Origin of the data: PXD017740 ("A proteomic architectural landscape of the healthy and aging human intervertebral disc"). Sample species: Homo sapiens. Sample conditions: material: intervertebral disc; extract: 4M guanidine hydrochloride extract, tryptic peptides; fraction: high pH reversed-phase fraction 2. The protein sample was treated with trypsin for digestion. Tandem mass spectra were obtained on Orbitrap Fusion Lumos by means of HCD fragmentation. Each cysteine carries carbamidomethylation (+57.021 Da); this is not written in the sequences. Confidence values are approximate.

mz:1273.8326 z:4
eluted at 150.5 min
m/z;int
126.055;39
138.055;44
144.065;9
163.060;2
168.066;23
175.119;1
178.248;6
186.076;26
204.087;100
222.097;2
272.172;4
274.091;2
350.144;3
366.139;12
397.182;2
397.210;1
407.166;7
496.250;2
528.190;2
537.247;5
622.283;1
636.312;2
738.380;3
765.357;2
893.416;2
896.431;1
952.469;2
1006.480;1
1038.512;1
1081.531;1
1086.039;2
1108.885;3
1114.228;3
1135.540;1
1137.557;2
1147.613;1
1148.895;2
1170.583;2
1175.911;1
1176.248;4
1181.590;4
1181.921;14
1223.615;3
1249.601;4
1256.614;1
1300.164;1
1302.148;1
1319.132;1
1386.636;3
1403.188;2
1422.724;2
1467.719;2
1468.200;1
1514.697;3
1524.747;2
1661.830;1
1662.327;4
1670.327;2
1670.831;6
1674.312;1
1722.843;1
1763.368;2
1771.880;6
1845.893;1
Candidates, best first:
1) VPNNALEGLENLTALYLQHNEIQEVGSSMR with an N-glycan of about 1753 Da, composition not settled [90%]
Measured neutral mass: 5091.301 Da
Marked peaks: 175.119: y1, 537.247: y5, 636.312: y6, 765.357: y7, 893.416: y8, 1135.540: y10, 1386.636: y12, 1514.697: y13, 952.469: y16++, 1038.512: y18++, 1422.724: y25++, 496.250: b5, 738.380: b7, 1086.039: y19-H2O++, 138.055: HexNAc fragment, 144.065: HexNAc fragment, 168.066: HexNAc-2H2O, 186.076: HexNAc-H2O, 204.087: HexNAc, 366.139: HexHexNAc, 528.190: Hex2HexNAc, 1181.590: Y1+++, 1670.327: Y0++, 1771.880: Y1++, 397.182: PNNA internal, 1181.921: Y1+++ iso1, 1670.831: Y0++ iso1